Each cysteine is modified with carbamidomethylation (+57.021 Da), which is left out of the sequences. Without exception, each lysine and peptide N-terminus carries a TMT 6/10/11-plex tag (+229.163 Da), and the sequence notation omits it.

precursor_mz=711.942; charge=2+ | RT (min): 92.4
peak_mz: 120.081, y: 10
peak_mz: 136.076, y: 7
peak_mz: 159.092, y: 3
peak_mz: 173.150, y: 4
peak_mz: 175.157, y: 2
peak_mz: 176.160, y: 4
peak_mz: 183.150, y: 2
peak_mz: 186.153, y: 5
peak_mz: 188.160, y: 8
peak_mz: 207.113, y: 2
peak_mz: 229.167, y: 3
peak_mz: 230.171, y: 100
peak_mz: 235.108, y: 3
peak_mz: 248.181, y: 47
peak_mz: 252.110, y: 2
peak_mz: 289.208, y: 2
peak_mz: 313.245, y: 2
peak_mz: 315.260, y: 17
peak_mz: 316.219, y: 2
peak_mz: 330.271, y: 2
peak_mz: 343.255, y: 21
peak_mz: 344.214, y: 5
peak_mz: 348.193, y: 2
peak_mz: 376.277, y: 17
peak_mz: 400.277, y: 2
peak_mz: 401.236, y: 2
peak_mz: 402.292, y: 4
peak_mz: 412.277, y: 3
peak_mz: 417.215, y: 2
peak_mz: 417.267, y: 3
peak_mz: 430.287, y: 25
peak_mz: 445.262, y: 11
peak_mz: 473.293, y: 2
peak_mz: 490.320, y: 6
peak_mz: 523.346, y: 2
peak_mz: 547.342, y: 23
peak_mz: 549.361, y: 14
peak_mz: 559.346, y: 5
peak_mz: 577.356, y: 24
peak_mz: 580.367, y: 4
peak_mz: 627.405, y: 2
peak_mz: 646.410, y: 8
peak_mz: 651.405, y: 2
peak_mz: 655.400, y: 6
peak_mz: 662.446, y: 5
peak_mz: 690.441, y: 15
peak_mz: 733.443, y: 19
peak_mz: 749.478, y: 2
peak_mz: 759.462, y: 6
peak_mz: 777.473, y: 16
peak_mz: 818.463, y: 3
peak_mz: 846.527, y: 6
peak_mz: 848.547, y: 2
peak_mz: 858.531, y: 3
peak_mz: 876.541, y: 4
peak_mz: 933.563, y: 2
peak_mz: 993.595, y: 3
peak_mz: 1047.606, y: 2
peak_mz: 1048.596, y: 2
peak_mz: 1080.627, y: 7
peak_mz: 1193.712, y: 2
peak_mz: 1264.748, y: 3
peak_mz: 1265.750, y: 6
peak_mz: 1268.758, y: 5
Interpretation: LSFISVGNK
Probability correct: 99%
PTMs: only the fixed ones; Formula: C60[13C]8H113N13[15N]2O17; Theoretical neutral mass: 1421.8648 Da; Explained intensity: 71%; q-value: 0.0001; Protein match: Unconventional myosin-VI (Myo6, Q64331); Location: 638-646; Precursor neutral mass: 1421.869 Da
Peak assignments:
peak_mz: 120.081, y: 10, label: imm F
peak_mz: 136.076, y: 7, label: ?
peak_mz: 159.092, y: 3, label: ?
peak_mz: 173.150, y: 4, label: ?
peak_mz: 175.157, y: 2, label: ?
peak_mz: 176.160, y: 4, label: ?
peak_mz: 183.150, y: 2, label: ?
peak_mz: 186.153, y: 5, label: ?
peak_mz: 188.160, y: 8, label: ?
peak_mz: 207.113, y: 2, label: internal SF-CO
peak_mz: 229.167, y: 3, label: ?
peak_mz: 230.171, y: 100, label: tag ion
peak_mz: 235.108, y: 3, label: internal SF
peak_mz: 248.181, y: 47, label: ?
peak_mz: 252.110, y: 2, label: ?
peak_mz: 289.208, y: 2, label: ?
peak_mz: 313.245, y: 2, label: ?
peak_mz: 315.260, y: 17, label: a1
peak_mz: 316.219, y: 2, label: ?
peak_mz: 330.271, y: 2, label: ?
peak_mz: 343.255, y: 21, label: b1
peak_mz: 344.214, y: 5, label: ?
peak_mz: 348.193, y: 2, label: internal SFI
peak_mz: 376.277, y: 17, label: y1
peak_mz: 400.277, y: 2, label: ?
peak_mz: 401.236, y: 2, label: ?
peak_mz: 402.292, y: 4, label: a2
peak_mz: 412.277, y: 3, label: b2-H2O
peak_mz: 417.215, y: 2, label: ?
peak_mz: 417.267, y: 3, label: ?
peak_mz: 430.287, y: 25, label: b2
peak_mz: 445.262, y: 11, label: ?
peak_mz: 473.293, y: 2, label: y2-NH3
peak_mz: 490.320, y: 6, label: y2
peak_mz: 523.346, y: 2, label: ?
peak_mz: 547.342, y: 23, label: y3
peak_mz: 549.361, y: 14, label: a3
peak_mz: 559.346, y: 5, label: b3-H2O
peak_mz: 577.356, y: 24, label: b3
peak_mz: 580.367, y: 4, label: ?
peak_mz: 627.405, y: 2, label: ?
peak_mz: 646.410, y: 8, label: y4
peak_mz: 651.405, y: 2, label: ?
peak_mz: 655.400, y: 6, label: ?
peak_mz: 662.446, y: 5, label: a4
peak_mz: 690.441, y: 15, label: b4
peak_mz: 733.443, y: 19, label: y5
peak_mz: 749.478, y: 2, label: a5
peak_mz: 759.462, y: 6, label: b5-H2O
peak_mz: 777.473, y: 16, label: b5
peak_mz: 818.463, y: 3, label: ?
peak_mz: 846.527, y: 6, label: y6
peak_mz: 848.547, y: 2, label: a6
peak_mz: 858.531, y: 3, label: b6-H2O
peak_mz: 876.541, y: 4, label: b6
peak_mz: 933.563, y: 2, label: b7
peak_mz: 993.595, y: 3, label: y7
peak_mz: 1047.606, y: 2, label: b8
peak_mz: 1048.596, y: 2, label: ?
peak_mz: 1080.627, y: 7, label: y8
peak_mz: 1193.712, y: 2, label: ?
peak_mz: 1264.748, y: 3, label: ?
peak_mz: 1265.750, y: 6, label: ?
peak_mz: 1268.758, y: 5, label: ?

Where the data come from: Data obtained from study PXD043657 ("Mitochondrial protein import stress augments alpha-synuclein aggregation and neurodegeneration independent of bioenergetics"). This one is from Mus musculus. Enzyme: trypsin. Run on Orbitrap Fusion Lumos.